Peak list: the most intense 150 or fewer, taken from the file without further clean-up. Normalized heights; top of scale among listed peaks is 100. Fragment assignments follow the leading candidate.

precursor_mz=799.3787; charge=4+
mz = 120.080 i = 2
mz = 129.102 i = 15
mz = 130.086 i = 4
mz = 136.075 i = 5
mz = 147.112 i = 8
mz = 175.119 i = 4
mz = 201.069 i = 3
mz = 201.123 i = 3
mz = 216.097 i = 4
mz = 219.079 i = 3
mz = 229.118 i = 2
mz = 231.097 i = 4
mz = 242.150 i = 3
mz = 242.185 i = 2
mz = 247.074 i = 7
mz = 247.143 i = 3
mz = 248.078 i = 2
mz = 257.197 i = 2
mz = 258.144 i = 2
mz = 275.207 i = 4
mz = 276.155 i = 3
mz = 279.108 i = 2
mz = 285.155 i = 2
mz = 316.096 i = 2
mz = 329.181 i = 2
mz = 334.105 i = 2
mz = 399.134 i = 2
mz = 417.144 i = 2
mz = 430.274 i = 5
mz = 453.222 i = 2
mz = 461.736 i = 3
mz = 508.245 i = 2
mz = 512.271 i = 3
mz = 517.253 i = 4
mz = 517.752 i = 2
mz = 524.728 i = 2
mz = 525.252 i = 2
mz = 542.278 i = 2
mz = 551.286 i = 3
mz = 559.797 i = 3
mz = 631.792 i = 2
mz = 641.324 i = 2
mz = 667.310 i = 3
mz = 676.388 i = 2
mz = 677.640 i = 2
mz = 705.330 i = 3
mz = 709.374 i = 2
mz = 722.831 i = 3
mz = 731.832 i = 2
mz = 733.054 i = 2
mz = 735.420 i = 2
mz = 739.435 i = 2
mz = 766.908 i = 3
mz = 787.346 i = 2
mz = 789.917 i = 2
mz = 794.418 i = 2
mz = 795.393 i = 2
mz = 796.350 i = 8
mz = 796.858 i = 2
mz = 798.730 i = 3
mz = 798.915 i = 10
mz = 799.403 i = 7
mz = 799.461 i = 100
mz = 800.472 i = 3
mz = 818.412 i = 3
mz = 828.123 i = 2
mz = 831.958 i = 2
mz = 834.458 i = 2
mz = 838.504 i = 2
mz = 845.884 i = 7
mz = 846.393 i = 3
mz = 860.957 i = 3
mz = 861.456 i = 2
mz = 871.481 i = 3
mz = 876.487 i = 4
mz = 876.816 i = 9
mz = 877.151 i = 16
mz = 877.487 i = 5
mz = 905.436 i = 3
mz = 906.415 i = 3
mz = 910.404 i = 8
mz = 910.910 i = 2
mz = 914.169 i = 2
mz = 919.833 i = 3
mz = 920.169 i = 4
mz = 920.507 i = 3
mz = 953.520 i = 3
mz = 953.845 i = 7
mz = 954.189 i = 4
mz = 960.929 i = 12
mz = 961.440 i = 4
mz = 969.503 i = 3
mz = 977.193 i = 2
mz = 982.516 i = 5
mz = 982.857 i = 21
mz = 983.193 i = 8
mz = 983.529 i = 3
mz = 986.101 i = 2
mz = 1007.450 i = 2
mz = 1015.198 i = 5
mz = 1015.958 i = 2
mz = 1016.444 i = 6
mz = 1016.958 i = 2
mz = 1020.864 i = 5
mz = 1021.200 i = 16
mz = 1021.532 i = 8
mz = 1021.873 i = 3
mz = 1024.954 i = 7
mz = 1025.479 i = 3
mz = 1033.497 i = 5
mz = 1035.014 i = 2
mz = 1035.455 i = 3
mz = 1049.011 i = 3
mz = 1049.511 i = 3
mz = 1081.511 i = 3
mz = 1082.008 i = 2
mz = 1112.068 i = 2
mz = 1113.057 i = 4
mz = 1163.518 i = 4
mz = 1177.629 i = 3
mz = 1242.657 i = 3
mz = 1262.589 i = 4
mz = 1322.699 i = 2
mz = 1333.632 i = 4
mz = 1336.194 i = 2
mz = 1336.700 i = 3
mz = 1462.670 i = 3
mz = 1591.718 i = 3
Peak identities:
- y1, 147.11
- y2, 276.16
- y7, 906.42
- y8, 1035.46
- y9, 1163.52
- y10, 1262.59
- y10++, 631.79
- y11, 1333.63
- y11++, 667.31
- y12, 1462.67
- y12++, 731.83
- y13, 1591.72
- y13++, 796.35
- y14++, 845.88
- y15++, 910.40
- y16++, 960.93
- y17++, 1024.95
- y18++, 1081.51
- b2, 257.20
- b2++, 129.10
- b6, 705.33
- b7, 818.41
- b8, 905.44
- b8++, 453.22
- b9, 1033.50
- b9++, 517.25
- y1-NH3, 130.09
- y2-H2O, 258.14
- y12-H2O++, 722.83
- y13-H2O++, 787.35
- y17-H2O++, 1015.96
- y17-NH3++, 1016.44
- b6-CH4SO, 641.32
- b9-CH4SO, 969.50
- b9-H2O++, 508.25
- LSQ internal, 329.18
- M[Oxidation]DA internal, 334.11
- b9++ isotope, 517.75
- y13++ isotope, 796.86
- y14++ isotope, 846.39
- y15++ isotope, 910.91
- y18++ isotope, 1082.01
Sequence: KKM[Oxidation]DADLSQLQTEVEEAVQEC[Carbamidomethyl]RNAEEK - very strong, 99%
PTMs: oxidation on M3 and carbamidomethylation on C21
Elemental formula: C129H216N38O52S2
Theoretical neutral mass: 3193.4867 Da
Matched intensity: 28%
Cleavages seen: 18 of 26
Protein's organism: Homo sapiens
Precursor neutral mass: 3193.486 Da

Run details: The origin of the sample is Homo sapiens. Conditions of this sample: clinical group: histologically normal; time: fetal; material: heart; extract: basic reversed-phase peptide fractionation; method: basic reversed-phase fractionation, LTQ Orbitrap Elite; fraction: 28. Proteolytic enzyme: trypsin. Ions fragmented via HCD.